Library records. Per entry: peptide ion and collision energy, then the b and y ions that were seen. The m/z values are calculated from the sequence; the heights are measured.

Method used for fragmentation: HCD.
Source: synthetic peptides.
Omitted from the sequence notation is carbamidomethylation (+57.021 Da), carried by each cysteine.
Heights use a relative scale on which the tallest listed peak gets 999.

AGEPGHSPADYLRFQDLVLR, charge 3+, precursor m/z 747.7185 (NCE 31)
129.066 105 b2
175.119 202 y1
258.108 82 b3
412.183 21 b5
500.355 336 y4
549.242 138 b6
636.274 116 b7
661.883 473 y10^2
719.396 30 y11^2
803.441 999 y13^2
846.957 867 y14^2
871.400 104 b16^2
890.509 67 y7
915.487 208 y15^2
919.390 38 b10
943.997 222 y16^2
977.476 38 b18^2
992.524 388 y17^2

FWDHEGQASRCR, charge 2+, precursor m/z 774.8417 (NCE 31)
175.119 50 y1
335.150 27 y2
417.704 54 y7^2
449.182 12 b3
482.225 12 y8^2
491.251 7 y3
550.754 999 y9^2
586.241 35 b4
608.268 68 y10^2
649.320 16 y5
701.307 34 y11^2
715.283 68 b5
772.305 8 b6
777.378 6 y6
834.400 85 y7
900.363 18 b7
963.443 12 y8
971.401 9 b8
1058.433 12 b9
1100.501 7 y9
1214.534 15 b10
1215.528 16 y10
1374.564 9 b11

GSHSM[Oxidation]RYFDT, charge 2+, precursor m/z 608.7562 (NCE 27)
120.066 102 y1
235.092 94 y2
282.120 234 b3
336.648 51 b6^2
369.152 100 b4
418.179 126 b7^2
491.714 301 b8^2
536.729 756 y8^2
549.227 999 b9^2
580.245 83 y9^2
672.288 64 b6
835.352 105 b7
848.361 96 y6
935.393 627 y7
982.420 75 b8

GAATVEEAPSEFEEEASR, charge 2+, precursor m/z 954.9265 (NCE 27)
175.119 22 y1
200.103 58 b3
262.151 26 y2
301.151 148 b4
333.188 36 y3
400.219 75 b5
462.231 34 y4
529.262 43 b6
591.273 64 y5
658.304 86 b7
720.316 28 y6
729.341 122 b8
867.384 71 y7
1083.459 53 y9
1180.512 999 y10
1251.549 373 y11
1380.591 208 y12
1509.634 275 y13
1608.702 38 y14